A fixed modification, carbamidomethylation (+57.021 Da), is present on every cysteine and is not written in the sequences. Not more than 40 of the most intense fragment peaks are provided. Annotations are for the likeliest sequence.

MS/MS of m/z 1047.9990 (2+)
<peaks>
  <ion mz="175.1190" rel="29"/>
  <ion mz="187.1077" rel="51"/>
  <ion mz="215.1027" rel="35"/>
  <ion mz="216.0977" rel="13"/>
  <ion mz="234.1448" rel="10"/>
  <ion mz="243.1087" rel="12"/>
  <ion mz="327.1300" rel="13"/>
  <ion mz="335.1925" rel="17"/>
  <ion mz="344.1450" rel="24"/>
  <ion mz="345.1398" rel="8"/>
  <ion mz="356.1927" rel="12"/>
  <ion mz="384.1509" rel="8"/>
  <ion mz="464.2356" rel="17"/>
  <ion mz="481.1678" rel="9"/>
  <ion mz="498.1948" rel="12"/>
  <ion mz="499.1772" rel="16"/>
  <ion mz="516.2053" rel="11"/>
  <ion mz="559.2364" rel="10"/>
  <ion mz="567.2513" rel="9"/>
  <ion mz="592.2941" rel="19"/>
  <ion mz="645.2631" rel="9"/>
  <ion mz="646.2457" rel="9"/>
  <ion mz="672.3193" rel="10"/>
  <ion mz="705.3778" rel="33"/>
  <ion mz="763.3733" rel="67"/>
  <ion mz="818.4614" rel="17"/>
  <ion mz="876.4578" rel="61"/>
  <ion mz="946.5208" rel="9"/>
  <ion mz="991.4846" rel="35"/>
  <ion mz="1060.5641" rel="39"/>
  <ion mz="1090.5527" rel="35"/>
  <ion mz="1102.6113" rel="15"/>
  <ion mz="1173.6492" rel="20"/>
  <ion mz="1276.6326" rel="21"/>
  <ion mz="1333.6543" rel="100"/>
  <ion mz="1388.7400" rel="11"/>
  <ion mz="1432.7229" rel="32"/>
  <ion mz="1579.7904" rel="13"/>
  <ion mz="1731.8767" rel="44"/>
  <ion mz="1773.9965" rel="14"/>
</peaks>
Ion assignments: y1 +R at 175.1190 | y4 +NYD at 567.2513 | y6 +PV at 763.3733 | y7 +L at 876.4578 | y8 +D at 991.4846 | y9 +V at 1090.5527 | y10 +W at 1276.6326 | y11 +G at 1333.6543 | y12 +V at 1432.7229 | y13 +F at 1579.7904 | b6 at 516.2053 | b5-NH3 at 384.1509 | b6-H2O at 498.1948 | b6-NH3 at 499.1772 | b7-H2O at 645.2631 | b7-NH3 at 646.2457 | VD-CO internal at 187.1077 | VD internal at 215.1027 | AGN internal at 243.1087
Putative peptide: TGAGNDFVGWVDLPVNYDR (99%)
Modified residues: none
Elemental formula: C94H135N25O30
Theoretical neutral mass: 2093.9807 Da
Precursor mass error: +1.3 ppm
Explained intensity: 61%
Bond coverage: 10 of 18
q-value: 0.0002
Protein: Glucose-6-phosphate isomerase (pgi, A3DBX9)
Residues: 38-56
Taxon: Acetivibrio thermocellus
Neutral mass: 2093.983 Da

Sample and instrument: Conditions of this sample: organism: SEM1b microbial consortium (Ruminiclostridium thermocellum, Coprothermobacter proteolyticus, Methanothermobacter thermautotrophicus and others); material: cells from culture; medium: spruce cellulose medium; time: 23 h. The enzyme used for digestion was trypsin. Instrument used: Q Exactive. Fragmentation used: HCD.